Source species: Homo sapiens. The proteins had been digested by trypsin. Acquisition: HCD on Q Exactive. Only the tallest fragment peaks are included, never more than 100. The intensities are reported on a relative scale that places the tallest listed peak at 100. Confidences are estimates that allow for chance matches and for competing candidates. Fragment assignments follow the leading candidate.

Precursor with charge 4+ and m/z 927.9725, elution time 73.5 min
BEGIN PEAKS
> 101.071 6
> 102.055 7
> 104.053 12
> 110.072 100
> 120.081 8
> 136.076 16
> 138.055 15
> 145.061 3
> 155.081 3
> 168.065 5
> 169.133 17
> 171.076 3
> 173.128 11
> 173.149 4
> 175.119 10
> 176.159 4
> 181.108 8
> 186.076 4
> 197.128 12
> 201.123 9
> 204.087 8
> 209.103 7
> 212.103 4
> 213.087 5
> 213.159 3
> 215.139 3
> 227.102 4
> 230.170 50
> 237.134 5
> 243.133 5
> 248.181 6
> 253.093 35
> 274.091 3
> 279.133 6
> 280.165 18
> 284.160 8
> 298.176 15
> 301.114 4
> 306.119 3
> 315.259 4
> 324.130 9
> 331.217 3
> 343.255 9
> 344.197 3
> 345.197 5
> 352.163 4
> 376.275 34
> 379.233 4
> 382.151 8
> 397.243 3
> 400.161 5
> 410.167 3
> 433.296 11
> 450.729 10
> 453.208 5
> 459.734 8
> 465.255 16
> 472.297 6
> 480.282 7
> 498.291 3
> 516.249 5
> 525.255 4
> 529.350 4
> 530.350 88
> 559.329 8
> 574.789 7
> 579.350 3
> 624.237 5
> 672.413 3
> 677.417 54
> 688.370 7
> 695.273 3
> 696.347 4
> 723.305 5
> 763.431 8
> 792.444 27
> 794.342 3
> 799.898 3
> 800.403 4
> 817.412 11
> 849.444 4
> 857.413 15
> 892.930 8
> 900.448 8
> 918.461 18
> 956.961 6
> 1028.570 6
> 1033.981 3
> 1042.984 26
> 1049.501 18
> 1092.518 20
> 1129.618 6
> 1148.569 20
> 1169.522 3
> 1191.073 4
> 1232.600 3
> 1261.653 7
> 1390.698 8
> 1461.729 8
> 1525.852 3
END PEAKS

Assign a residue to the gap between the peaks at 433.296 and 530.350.
A residue mass of 97.053, that of proline (P), matches the observed gap of 97.054.

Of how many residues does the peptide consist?
Residue count: 30.

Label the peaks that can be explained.
376.275 (y1), 433.296 (y2), 530.350 (y3), 677.417 (y4), 792.444 (y5), 465.255 (y6++), 1028.570 (y7), 1129.618 (y8), 1525.852 (y12), 763.431 (y12++), 343.255 (b1), 472.297 (b2), 559.329 (b3), 688.370 (b4), 817.412 (b5), 918.461 (b6), 1049.501 (b7), 1148.569 (b8), 1261.653 (b9), 1390.698 (b10), 1461.729 (b11), 799.898 (b12++), 857.413 (b13++), 892.930 (b14++), 956.961 (b15++), 1042.984 (b17++), 1092.518 (b18++), 900.448 (b6-H2O), 1033.981 (b17-H2O++), 1232.600 (b21-NH3++), 315.259 (a1), 155.081 (internal-PG), 169.133 (internal-VP-CO), 173.128 (internal-VT-CO), 181.108 (internal-AH-CO), 197.128 (internal-VP), 201.123 (internal-VT), 209.103 (internal-AH), 213.159 (internal-VL), 215.139 (internal-LE-CO), 237.134 (internal-VH), 243.133 (internal-LE), 253.093 (internal-HD), 280.165 (internal-PVT-H2O), 298.176 (internal-PVT), 301.114 (internal-QGD), 324.130 (internal-AHD), 352.163 (internal-VHD), 397.243 (internal-VPVT), 400.161 (internal-HDF), 453.208 (internal-TVHD), 498.291 (internal-PVTVT), 101.071 (immonium Q), 102.055 (immonium E), 104.053 (immonium M), 110.072 (immonium H), 120.081 (immonium F), 230.170 (tag ion), 800.403 (b12++ 13C)

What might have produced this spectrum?
[TMT6plex]-LESEETMVLEAHDAQGDVPVTVTVHDFPGK[TMT6plex] - 99%

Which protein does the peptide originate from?
Complement C3 (C3, P01024), residues 36 to 65.

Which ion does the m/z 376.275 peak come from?
At m/z 376.275: y1, corresponding to the last residue (K), charge 1+.

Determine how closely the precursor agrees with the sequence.
Since the calculated m/z is 927.9762, the error works out to -4.0 ppm.